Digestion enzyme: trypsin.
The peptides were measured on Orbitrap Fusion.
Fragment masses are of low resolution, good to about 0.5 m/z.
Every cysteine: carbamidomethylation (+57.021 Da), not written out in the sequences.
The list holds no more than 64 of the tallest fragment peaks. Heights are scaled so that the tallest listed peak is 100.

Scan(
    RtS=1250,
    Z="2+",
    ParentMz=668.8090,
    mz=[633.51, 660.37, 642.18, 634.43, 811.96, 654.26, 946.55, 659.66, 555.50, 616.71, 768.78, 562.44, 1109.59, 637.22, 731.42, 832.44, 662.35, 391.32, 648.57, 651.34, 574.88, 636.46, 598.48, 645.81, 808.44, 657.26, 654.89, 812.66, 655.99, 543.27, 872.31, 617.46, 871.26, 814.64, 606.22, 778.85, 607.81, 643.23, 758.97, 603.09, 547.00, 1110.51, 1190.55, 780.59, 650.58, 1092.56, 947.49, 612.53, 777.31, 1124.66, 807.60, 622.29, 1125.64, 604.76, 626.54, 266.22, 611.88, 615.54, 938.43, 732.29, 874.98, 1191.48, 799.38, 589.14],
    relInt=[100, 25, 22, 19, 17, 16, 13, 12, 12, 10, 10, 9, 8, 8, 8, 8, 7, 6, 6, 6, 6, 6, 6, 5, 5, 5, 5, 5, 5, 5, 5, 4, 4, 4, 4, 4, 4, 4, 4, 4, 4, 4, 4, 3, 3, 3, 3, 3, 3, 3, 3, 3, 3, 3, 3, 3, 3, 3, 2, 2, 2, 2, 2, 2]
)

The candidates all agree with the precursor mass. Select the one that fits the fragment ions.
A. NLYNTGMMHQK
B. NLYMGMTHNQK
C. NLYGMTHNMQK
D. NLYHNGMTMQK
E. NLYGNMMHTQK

A, i.e. NLYNTGMMHQK. Matched b and y ions by option: 10 for A, 6 for B, 7 for C, 7 for D and 7 for E.

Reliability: high
Matched peaks: 946.55 y8, 659.66 precursor-18^2, 555.50 y9^2, 1109.59 y9, 731.42 y6, 832.44 y7, 391.32 b3, 543.27 y4, 1110.51 y9 M+1, 1190.55 b10, 1092.56 y9-17, 947.49 y8 M+1, 777.31 b7-17, 611.88 y10^2, 732.29 y6 M+1, 1191.48 b10 M+1